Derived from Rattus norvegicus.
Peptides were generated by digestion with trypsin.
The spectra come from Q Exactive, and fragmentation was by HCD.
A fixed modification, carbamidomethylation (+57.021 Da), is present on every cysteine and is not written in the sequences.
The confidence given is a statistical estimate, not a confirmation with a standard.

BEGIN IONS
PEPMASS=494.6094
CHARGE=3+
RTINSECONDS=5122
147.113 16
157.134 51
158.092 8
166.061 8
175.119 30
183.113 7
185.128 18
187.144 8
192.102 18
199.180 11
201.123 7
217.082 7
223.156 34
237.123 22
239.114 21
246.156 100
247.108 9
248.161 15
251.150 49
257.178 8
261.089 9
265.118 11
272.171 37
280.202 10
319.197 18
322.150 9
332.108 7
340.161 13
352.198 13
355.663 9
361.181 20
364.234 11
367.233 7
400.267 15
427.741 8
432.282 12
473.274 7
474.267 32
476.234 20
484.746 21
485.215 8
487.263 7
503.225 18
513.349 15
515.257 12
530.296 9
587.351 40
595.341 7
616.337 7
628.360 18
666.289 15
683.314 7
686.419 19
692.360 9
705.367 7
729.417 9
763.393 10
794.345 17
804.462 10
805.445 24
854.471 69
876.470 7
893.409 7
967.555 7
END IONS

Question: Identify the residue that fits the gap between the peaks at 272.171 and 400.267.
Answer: A residue mass of 128.095, that of lysine (K), matches the observed gap of 128.096.

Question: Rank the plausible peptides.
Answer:
1. YTIHIPEDLKPR (high, 99%)

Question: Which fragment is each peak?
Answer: 854.471 = y7; 272.171 = y2; 175.119 = y1; 237.123 = a2; 476.234 = b8-H2O++; 513.349 = y4; 400.267 = y3; 352.198 = internal-TIH; 515.257 = b4; 364.234 = internal-IHI; 265.118 = b2; 247.108 = b2-H2O; 257.178 = y4++; 427.741 = y7++; 158.092 = y1-NH3; 967.555 = y8; 487.263 = a4
Likely also present: THTYYQVLIDAR, charge 3, m/z 493.92; its peaks: 239.114 = b2; 246.156 = y2; 340.161 = b3; 361.181 = y3; 474.267 = y4; 503.225 = b4; 587.351 = y5; 666.289 = b5; 686.419 = y6; 794.345 = b6; 893.409 = b7